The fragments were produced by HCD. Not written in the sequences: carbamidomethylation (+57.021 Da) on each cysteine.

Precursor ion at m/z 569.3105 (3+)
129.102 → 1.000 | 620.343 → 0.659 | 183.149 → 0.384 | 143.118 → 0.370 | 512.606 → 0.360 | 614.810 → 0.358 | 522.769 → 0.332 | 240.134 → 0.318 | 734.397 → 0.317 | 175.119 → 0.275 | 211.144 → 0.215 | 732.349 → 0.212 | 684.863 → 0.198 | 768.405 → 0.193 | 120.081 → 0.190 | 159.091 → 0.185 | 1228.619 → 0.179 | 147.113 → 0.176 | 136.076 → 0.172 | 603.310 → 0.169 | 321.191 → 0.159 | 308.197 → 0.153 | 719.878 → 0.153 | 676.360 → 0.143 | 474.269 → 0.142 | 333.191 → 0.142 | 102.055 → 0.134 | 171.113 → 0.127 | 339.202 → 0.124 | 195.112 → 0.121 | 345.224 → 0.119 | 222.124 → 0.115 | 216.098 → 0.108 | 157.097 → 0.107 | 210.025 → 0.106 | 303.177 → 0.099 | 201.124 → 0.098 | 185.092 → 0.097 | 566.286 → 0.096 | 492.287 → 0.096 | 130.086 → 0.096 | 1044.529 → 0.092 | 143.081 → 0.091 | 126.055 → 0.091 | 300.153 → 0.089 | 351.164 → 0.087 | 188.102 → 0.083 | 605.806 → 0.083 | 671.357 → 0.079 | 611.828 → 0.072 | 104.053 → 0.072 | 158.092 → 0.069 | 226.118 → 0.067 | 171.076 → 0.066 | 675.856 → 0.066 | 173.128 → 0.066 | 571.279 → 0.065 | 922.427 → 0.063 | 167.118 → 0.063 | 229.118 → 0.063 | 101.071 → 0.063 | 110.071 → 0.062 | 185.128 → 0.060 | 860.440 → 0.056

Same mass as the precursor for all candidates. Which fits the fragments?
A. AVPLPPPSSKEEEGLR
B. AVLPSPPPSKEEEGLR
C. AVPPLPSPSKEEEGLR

C, sequence AVPPLPSPSKEEEGLR.

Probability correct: 0.99
Peak identities: immonium E 102.06; a2 143.12; y1-NH3 158.09; b2 171.11; y1 175.12; int(EGL) 300.15; int(PPL) 308.20; y3 345.22; y4 474.27; y14+++ 512.61; y9++ 522.77; y10++ 566.29; y5 603.31; y11-H2O++ 605.81; y11++ 614.81; y12++ 671.36; y13++ 719.88; y6 732.35; y14++ 768.41; y7 860.44; y9 1044.53; y11 1228.62